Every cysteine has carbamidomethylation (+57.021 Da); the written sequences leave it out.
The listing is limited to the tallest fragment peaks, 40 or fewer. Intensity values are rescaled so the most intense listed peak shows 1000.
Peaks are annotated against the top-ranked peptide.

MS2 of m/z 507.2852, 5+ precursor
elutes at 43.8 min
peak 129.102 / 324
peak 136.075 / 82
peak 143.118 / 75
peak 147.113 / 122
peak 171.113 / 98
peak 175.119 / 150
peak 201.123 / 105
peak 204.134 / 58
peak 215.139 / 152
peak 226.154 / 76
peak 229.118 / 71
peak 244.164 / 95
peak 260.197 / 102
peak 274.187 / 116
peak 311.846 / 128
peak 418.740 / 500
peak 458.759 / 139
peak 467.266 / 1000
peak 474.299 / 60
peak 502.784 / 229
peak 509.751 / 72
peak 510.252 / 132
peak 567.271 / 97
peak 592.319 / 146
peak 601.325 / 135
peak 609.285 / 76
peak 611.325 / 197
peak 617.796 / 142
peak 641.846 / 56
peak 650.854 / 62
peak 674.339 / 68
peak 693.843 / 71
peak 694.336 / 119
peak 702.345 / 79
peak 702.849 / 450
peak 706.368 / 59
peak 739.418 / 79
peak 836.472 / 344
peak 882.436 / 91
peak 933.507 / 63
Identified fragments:
175.119 → y1+
274.187 → y2+
611.325 → y5+
739.418 → y6+
836.472 → y7+
418.740 → y7++
467.266 → y8++
311.846 → y8+++
502.784 → y9++
601.325 → b10++
650.854 → b11++
592.319 → b10-H2O++
706.368 → b12-H2O++
215.139 → a2+
143.118 → int VA-CO
171.113 → int VA
201.123 → int SI
226.154 → int KP
229.118 → int EV
Interpretation: ELKKPFSIEEVEVAPPKAHEVR
Confidence: high
Modified residues: none | Calculated mass: 2531.3748 Da | Precursor mass error: +5.9 ppm | Bonds covered: 9 of 21 | Measured neutral mass: 2531.390 Da | Stretches of unproven order: E1-E10, E12-V13, A18-E20

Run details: The sample was obtained from Homo sapiens. Experimental condition: clinical group: histologically normal; time: fetal; material: liver; extract: basic reversed-phase peptide fractionation; method: basic reversed-phase fractionation, LTQ Orbitrap Elite; fraction: 07. The experiment used HCD for fragmentation.